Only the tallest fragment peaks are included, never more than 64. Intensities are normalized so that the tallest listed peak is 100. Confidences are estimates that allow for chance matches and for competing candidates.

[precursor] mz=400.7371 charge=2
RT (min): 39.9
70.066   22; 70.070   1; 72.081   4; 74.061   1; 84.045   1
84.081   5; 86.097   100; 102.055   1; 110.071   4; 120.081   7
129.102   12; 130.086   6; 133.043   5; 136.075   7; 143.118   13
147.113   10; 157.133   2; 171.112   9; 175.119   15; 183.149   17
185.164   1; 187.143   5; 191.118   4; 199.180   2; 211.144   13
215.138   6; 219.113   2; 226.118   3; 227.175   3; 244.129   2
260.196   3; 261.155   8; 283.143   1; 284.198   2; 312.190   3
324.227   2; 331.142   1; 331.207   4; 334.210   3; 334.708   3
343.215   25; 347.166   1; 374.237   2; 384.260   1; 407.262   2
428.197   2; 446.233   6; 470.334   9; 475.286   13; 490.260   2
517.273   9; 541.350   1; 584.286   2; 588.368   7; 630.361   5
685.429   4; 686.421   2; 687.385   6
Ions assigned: immonium P 70.066; immonium K-NH3 84.081; immonium L/I 86.097; y1-H2O 129.102; y1-NH3 130.086; immonium C(cam) 133.043; a2 143.118; y1 147.113; b2 171.112; int PL-CO 183.149; int LL-CO 199.180; int PL 211.144; int LL 227.175; y2 260.196; int PLL 324.227; b3 331.142; b4 428.197; y4 470.334; y5 630.361; y6 687.385
Best candidate: LGC(+57.02)PLLK (0.99)
Theoretical neutral mass: 799.4626 Da
Precursor error: -3.7 ppm
Intensity explained: 59%
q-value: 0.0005
From protein: Multiple inositol polyphosphate phosphatase 1 (A0A7M7PZ31)
Neutral mass: 799.460 Da
Stretches of unproven order: none

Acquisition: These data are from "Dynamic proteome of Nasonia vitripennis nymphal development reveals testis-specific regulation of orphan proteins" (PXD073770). Sample organism: Nasonia vitripennis. The peptides come from proteins digested with trypsin. Spectra from Q Exactive HF.